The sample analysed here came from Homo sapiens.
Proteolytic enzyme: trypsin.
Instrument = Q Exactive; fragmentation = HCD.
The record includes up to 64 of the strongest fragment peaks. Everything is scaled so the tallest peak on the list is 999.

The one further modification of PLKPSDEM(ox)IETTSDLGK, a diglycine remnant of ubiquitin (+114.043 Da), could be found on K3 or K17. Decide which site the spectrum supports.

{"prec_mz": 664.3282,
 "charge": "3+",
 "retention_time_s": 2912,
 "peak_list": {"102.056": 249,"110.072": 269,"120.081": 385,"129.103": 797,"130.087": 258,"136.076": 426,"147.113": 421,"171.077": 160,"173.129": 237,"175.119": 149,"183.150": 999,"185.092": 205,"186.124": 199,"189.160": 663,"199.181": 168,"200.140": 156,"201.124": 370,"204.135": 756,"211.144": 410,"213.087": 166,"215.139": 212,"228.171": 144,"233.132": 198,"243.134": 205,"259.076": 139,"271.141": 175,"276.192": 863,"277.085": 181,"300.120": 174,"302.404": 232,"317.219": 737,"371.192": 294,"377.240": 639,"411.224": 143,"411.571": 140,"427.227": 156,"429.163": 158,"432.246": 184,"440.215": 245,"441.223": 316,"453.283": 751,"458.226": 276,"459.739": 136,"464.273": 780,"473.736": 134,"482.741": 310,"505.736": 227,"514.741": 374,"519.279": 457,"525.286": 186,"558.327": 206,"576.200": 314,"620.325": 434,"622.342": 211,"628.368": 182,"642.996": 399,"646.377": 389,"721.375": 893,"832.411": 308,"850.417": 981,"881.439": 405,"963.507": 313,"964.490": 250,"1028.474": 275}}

The peptide is PLK(gg)PSDEM(ox)IETTSDLGK; the site is K3. The ion evidence from y(2) at 204.135, y(7) at 721.375 and y(8) at 850.417 matches a modified K3 and not a modification on K17.

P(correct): 99%
Peak labels: 147.113 is y(1); 204.135 is y(2); 317.219 is y(3); 432.246 is y(4); 519.279 is y(5); 620.325 is y(6); 721.375 is y(7); 850.417 is y(8); 963.507 is y(9); 211.144 is b(2); 453.283 is b(3); 881.439 is b(7); 441.223 is b(7)++; 1028.474 is b(8); 514.741 is b(8)++; 129.103 is y(1)-H2O; 130.087 is y(1)-NH3; 186.124 is y(2)-H2O; 832.411 is y(8)-H2O; 473.736 is y(9)-NH3++; 505.736 is b(8)-H2O++; 183.150 is a(2); 642.996 is prec-CH4SO+++; 185.092 is PS internal; 215.139 is IE-CO internal; 243.134 is IE internal; 259.076 is EM(ox)-H2O internal; 277.085 is EM(ox) internal; 300.120 is PSD internal; 429.163 is PSDE internal; 576.200 is PSDEM(ox) internal; 102.056 is Imm-E